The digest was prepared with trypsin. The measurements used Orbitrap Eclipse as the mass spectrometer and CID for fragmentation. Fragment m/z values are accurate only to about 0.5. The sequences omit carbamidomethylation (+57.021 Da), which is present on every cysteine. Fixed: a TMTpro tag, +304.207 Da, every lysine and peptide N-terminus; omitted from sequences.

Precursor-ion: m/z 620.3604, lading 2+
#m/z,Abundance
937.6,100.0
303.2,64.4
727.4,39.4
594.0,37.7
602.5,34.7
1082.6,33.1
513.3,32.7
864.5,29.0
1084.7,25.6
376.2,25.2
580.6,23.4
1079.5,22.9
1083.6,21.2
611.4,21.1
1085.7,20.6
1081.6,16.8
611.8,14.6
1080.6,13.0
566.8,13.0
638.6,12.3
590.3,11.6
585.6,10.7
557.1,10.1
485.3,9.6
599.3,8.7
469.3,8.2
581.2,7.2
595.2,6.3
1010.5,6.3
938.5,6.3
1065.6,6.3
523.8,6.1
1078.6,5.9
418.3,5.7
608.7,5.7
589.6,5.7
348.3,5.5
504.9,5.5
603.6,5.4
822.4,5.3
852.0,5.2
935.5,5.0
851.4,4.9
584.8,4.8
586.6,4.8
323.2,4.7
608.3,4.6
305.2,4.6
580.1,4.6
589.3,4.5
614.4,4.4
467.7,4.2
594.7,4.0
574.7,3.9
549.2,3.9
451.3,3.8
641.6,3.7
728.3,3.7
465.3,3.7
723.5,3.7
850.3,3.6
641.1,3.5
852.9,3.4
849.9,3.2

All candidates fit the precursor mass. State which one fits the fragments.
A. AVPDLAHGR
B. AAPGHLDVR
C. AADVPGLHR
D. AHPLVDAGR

Chosen: D (AHPLVDAGR). Count the b and y ions that match: 4 for A, 5 for B, 3 for C and 12 for D.

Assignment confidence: 99%
Peak annotations: 303.2 -> y3, 348.3 -> a1, 376.2 -> b1, 418.3 -> y4, 469.3 -> b6++, 485.3 -> a2, 513.3 -> b2, 611.4 -> parent-H2O++, 723.5 -> b4, 727.4 -> y7, 728.3 -> y7 isotope, 822.4 -> b5, 864.5 -> y8, 937.6 -> b6, 938.5 -> b6 isotope, 1065.6 -> b8